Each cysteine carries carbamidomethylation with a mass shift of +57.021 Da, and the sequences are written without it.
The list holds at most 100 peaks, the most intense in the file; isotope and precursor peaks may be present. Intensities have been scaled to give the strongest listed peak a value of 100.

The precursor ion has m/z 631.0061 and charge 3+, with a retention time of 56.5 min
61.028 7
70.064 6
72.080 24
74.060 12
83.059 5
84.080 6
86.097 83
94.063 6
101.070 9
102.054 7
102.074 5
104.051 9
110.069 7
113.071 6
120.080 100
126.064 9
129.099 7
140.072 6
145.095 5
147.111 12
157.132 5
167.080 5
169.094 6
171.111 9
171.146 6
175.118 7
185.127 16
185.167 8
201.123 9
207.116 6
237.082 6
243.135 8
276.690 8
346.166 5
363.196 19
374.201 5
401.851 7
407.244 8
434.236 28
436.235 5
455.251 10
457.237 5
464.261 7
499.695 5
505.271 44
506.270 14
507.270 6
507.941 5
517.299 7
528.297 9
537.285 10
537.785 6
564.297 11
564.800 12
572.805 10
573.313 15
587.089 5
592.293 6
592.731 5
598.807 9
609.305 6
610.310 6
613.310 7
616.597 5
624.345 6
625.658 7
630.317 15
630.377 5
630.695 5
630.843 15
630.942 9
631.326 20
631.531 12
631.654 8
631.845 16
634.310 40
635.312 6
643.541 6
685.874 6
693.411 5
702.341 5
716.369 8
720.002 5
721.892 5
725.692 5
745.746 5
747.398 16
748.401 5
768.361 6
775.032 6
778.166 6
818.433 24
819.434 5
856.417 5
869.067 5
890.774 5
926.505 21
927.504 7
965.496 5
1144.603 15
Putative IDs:
  VIHLTFNTFALEAASTR (prob. 0.99)
Matched intensity: 55%
Bonds covered: 8 of 16
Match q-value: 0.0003
Protein's organism: Homo sapiens
Neutral mass: 1889.996 Da
Peak identities: 72.080 immonium V, 74.060 immonium T, 86.097 immonium L/I, 102.054 immonium E, 110.069 immonium H, 120.080 immonium F, 157.132 int. AL-28, 175.118 y1, 185.127 int. AL, 185.167 a2, 243.135 int. LE, 346.166 y3-17, 363.196 y3, 374.201 y7^2, 434.236 y4, 505.271 y5, 506.270 y5 M+1, 507.270 y5 M+2, 537.285 b9^2, 537.785 b9^2 M+1, 564.297 b10-17^2, 564.800 b10-17^2 M+1, 572.805 b10^2, 634.310 y6, 635.312 y6 M+1, 693.411 b6-18, 747.398 y7, 748.401 y7 M+1, 818.433 y8, 819.434 y8 M+1, 926.505 b8, 927.504 b8 M+1, 965.496 y9, 1144.603 b10

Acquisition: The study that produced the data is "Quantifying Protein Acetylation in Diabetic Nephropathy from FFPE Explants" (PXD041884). The sample material stems from Homo sapiens. Conditions of this sample: material: kidney explant tissue (formalin-fixed paraffin-embedded); clinical group: non-diabetic control. The peptides result from digestion with trypsin. Instrument: 6550 iFunnel Q-TOF LC/MS (fragmentation by CID).